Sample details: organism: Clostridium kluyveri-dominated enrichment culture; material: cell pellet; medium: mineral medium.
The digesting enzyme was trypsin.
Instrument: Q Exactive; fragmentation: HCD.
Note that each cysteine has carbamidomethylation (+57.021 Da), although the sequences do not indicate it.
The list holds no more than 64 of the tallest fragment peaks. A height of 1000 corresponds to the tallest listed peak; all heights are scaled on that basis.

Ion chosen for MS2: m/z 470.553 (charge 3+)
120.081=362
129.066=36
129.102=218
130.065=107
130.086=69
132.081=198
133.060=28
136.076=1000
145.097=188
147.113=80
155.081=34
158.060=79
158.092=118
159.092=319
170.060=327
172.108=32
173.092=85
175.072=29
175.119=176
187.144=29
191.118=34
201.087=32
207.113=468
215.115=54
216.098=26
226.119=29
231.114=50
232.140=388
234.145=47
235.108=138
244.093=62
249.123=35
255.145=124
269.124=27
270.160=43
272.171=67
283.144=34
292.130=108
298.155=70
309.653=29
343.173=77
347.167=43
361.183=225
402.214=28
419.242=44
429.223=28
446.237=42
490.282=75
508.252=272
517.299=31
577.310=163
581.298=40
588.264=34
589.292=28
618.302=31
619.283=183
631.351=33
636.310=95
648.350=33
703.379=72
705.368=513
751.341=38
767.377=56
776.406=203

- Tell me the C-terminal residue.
  The residue is arginine (R).

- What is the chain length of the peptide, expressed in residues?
  11 residues.

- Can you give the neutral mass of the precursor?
  A neutral mass of 1408.637 Da follows from (m/z − 1.00728) × 3.

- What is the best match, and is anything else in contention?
  WKNETDQFEGR
Conf.: 99%

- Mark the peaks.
  120.081: immonium F
158.092: b2^2
159.092: immonium W
175.119: y1
215.115: b3^2
232.140: y2
298.155: b2-NH3
309.653: y5-H2O^2
343.173: y3-H2O
361.183: y3
429.223: b3
508.252: y4
618.302: y5-H2O
619.283: y5-NH3
636.310: y5
751.341: y6

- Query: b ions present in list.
  b2 and b3.

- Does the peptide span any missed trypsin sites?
  Yes; the enzyme missed 1, after K2.